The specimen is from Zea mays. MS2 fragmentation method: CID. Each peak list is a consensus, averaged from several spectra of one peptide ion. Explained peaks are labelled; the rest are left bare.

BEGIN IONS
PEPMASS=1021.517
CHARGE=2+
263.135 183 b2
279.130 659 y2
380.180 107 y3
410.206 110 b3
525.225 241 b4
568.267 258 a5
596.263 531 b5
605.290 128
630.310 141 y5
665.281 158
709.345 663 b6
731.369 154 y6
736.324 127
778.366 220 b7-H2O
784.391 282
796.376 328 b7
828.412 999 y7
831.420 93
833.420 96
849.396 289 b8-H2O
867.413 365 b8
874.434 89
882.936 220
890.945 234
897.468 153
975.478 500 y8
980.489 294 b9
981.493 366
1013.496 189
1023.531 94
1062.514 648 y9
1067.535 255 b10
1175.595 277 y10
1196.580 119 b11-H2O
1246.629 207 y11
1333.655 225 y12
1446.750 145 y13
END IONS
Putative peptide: YVFDALSALSFPTHITPY
Confidence: 0.99
PTMs: none | Chemical formula: C99H140N20O27 | Intensity explained: 78% | Bonds covered: 14 of 17 | Residues the ladder does not order: Y1-V2, H14-I15, P17-Y18